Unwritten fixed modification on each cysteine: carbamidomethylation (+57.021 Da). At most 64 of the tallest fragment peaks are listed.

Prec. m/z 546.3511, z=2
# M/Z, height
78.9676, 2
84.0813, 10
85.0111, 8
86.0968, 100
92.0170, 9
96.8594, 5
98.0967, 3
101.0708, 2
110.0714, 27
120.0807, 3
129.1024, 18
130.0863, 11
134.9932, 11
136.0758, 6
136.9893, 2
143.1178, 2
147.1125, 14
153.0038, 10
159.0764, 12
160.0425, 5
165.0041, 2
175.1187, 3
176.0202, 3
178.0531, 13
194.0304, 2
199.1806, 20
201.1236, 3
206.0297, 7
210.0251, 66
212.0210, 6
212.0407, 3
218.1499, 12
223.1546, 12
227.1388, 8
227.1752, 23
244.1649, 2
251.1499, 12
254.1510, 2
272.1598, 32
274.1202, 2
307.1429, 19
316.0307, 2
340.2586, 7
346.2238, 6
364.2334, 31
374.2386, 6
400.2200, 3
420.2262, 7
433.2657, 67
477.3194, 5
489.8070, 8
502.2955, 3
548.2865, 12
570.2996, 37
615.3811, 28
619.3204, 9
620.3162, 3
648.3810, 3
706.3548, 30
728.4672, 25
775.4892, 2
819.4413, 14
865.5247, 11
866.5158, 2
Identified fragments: 147.11 = y1+ +K; 218.15 = y2+ +A; 374.24 = y4+ +GV; 502.30 = y5+ +Q; 615.38 = y6+ +L; 728.47 = y7+ +I; 865.52 = y8+ +H; 433.27 = y8++; 489.81 = y9++ +L; 227.18 = b2+ +LL; 364.23 = b3+ +H; 477.32 = b4+ +I; 129.10 = y1-H2O+; 130.09 = y1-NH3+; 201.12 = y2-NH3+; 346.22 = b3-H2O+; 199.18 = a2+; 223.15 = int LH-CO; 251.15 = int LH; 84.08 = Imm-K-NH3; 86.10 = Imm-L/I; 101.07 = Imm-Q; 110.07 = Imm-H
Possible sequences:
- LLHILQGVAK (0.99)
PTMs: none; Molecular formula: C51H90N14O12; Cleavages seen: 8 of 9; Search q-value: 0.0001; Residues the ladder does not order: G7-V8
Further peaks fit a co-eluting peptide: TGLLSAGALCK, 2+, precursor 545.80. Ions: 159.08 = b2+; 272.16 = b3+; 307.14 = y2+; 420.23 = y3+; 548.29 = y5+; 619.32 = y6+; 706.35 = y7+; 819.44 = y8+

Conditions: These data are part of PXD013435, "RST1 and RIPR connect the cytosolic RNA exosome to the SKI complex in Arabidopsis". The sample under study is from Arabidopsis thaliana. Recorded for this sample: strain: Col-0; material: flower buds. The protein sample was treated with trypsin for digestion. Measurements were performed with Q Exactive as the instrument.